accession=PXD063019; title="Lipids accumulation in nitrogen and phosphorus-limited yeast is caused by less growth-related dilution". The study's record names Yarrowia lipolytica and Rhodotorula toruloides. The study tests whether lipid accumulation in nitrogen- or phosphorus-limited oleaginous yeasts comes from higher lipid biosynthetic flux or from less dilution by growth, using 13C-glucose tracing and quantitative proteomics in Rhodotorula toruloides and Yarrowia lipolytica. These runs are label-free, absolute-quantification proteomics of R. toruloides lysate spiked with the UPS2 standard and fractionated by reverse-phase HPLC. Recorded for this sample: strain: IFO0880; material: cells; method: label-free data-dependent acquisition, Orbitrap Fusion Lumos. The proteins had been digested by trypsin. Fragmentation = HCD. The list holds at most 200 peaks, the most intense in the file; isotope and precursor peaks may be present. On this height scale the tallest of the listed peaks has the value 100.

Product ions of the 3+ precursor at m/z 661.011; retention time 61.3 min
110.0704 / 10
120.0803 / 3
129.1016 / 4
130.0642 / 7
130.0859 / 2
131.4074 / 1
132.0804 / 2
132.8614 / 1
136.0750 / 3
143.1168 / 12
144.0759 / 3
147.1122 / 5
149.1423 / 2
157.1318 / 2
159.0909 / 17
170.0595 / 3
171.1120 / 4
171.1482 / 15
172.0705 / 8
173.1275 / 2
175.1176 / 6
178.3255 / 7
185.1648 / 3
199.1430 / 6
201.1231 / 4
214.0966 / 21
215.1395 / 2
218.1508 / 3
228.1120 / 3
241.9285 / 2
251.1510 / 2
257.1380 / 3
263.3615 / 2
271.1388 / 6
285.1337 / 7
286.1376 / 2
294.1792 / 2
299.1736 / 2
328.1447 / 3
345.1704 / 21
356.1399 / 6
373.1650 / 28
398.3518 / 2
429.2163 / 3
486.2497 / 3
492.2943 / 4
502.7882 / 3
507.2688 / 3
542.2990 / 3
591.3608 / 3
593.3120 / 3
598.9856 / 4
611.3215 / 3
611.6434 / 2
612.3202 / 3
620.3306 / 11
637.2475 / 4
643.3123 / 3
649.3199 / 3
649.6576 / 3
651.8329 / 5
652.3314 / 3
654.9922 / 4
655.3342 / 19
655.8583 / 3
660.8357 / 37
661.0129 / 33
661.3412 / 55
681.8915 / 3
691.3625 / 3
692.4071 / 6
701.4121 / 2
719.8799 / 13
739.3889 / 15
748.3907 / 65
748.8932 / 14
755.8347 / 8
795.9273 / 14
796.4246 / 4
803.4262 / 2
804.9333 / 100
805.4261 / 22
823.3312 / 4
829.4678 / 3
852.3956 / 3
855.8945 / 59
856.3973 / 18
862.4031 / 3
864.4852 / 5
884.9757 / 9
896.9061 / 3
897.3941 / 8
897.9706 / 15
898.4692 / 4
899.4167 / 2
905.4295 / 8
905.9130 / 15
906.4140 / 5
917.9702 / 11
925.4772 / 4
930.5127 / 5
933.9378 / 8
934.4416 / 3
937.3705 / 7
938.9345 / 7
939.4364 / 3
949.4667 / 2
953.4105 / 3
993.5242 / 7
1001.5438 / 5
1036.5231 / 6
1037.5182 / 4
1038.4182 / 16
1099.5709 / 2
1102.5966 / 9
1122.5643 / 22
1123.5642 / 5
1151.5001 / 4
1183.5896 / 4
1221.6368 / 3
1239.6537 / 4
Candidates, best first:
  WWIGGAAHTATHTVVFAR [0.99]
Mods: none
Calculated mass: 1980.0118 Da
Intensity explained: 52%
Bonds covered: 15 of 17
Species: Yarrowia lipolytica
Measured neutral mass: 1980.011 Da
Order not fixed by the main ion series: V15-A17
Matched peaks:
  110.07 immonium H
  120.08 immonium F
  143.12 int. IG-CO
  159.09 immonium W
  171.11 int. IG
  171.15 int. VV-CO
  173.13 int. TV-CO
  175.12 y1
  199.14 int. VV
  201.12 int. TV
  345.17 a2
  373.17 b2
  486.25 b3
  492.29 y4
  591.36 y5
  598.99 y17^3+
  611.32 y11-H2O^2+
  620.33 y11^2+
  655.33 p-NH3^3+
  655.86 y12^2+
  661.01 p^3+
  661.34 p^3+ 13C
  691.36 y13^2+
  692.41 y6
  719.88 y14^2+
  739.39 y15-H2O^2+
  748.39 y15^2+
  748.89 y15^2+ 13C
  795.93 y16-H2O^2+
  796.42 y16-H2O^2+ 13C
  804.93 y16^2+
  829.47 y7
  897.97 y17^2+
  898.47 y17^2+ 13C
  930.51 y8
  1001.54 y9
  1102.60 y10
  1221.64 y11-H2O
  1239.65 y11